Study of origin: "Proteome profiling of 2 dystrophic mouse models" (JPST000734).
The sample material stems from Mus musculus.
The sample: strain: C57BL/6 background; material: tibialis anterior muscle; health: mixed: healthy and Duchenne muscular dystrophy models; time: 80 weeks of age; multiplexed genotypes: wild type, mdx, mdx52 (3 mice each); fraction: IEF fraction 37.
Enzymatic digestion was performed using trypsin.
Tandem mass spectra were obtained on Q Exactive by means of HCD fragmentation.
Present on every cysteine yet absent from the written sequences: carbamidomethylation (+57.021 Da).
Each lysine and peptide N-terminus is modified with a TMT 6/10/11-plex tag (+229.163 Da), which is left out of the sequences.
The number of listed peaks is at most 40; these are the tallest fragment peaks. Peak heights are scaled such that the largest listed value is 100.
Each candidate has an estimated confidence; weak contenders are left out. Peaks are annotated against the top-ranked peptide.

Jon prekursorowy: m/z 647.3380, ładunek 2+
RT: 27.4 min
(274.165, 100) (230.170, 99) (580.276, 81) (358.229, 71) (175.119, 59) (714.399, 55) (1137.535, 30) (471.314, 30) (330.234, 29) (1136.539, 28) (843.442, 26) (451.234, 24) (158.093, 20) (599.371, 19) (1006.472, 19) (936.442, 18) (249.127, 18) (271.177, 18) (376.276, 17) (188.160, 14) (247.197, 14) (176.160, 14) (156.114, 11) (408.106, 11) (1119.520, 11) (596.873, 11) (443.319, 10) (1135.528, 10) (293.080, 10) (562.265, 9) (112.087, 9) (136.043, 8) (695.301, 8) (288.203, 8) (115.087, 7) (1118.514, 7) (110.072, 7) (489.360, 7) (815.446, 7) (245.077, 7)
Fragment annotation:
mz,ion
175.119,y1
288.203,y2
451.234,y3
580.276,y4
695.301,y5
936.442,y7
358.229,b1
471.314,b2
599.371,b3
714.399,b4
843.442,b5
1006.472,b6
158.093,y1-NH3
271.177,y2-NH3
562.265,y4-H2O
330.234,a1
443.319,a2
815.446,a5
245.077,int. DE
293.080,int. EM[Dioxidation]
408.106,int. DEM[Dioxidation]
112.087,Imm-R-NH3
230.170,intact tag
ID: QLQDEM[Dioxidation]LR
Confidence: probable
Modified residues: dioxidation on M6
Molecular formula: C50[13C]4H93N14[15N]O19S
Calculated mass: 1292.6597 Da
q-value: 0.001
From protein: Prelamin-A/C (Lmna, P48678)
Protein positions: 182-189
Precursor neutral mass: 1292.661 Da